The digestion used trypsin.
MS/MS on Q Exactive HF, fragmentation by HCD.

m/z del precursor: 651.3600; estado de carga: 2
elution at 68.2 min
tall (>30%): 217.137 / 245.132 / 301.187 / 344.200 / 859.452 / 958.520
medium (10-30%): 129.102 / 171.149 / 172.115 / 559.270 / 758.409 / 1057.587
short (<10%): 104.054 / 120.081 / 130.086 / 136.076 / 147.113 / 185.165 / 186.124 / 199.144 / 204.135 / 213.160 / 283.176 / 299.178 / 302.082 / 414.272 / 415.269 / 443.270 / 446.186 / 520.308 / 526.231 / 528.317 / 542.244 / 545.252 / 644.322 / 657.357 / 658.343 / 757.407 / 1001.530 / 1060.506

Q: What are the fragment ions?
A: {"y1 +K": 147.113, "y2 +G": 204.135, "y3 +P": 301.187, "y4 +I": 414.272, "y5 +N": 528.317, "y6 +E": 657.357, "y7 +T": 758.409, "y8 +T": 859.452, "y9 +V": 958.520, "y10 +V": 1057.587, "b2 +ML": 245.132, "b3 +V": 344.200, "b4 +V": 443.270, "b9": 1001.530, "y1-H2O": 129.102, "y1-NH3": 130.086, "y2-H2O": 186.124, "y3-H2O": 283.176, "a2": 217.137, "internal VV-CO": 171.149, "internal LV-CO": 185.165, "internal VV": 199.144, "internal LV": 213.160, "internal TTEN": 446.186, "Imm-M": 104.054}

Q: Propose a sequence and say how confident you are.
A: {"MLVVTTENIPGK": "very high, 99%"}

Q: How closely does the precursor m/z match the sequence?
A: Referenced to the computed m/z of 651.3603, the error is -0.5 ppm.

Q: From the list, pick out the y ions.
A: y1, y2, y3, y4, y5, y6, y7, y8, y9 and y10.